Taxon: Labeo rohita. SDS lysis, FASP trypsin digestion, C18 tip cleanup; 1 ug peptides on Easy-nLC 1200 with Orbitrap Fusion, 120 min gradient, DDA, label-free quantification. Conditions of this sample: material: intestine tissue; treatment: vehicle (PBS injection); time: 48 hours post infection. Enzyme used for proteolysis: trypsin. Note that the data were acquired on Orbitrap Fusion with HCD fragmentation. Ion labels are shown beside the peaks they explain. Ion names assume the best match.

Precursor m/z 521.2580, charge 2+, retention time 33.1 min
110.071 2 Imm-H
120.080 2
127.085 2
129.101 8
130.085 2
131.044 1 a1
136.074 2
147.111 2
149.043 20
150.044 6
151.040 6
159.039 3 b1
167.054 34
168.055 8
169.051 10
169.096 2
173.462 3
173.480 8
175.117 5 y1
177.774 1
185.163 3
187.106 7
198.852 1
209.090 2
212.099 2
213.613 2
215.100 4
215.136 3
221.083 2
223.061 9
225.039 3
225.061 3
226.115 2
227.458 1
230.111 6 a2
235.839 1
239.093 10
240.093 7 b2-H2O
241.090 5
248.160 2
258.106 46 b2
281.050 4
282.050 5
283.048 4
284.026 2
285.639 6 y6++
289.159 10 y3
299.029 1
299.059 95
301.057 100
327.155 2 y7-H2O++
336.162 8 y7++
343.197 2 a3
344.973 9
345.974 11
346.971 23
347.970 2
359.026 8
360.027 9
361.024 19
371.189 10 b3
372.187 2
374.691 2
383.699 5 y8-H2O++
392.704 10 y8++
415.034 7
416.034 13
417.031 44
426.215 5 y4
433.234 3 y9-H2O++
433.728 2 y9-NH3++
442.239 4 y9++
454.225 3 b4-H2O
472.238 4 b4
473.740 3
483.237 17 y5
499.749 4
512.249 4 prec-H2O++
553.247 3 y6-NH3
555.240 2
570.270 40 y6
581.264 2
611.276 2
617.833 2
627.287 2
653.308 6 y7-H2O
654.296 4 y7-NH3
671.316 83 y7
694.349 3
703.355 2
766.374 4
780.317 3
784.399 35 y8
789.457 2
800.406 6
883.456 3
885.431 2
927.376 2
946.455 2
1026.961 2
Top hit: [Carbamyl]-DVLTSGHGGR (prob. 0.75) / none of these (prob. 0.25)
Neutral mass: 1040.501 Da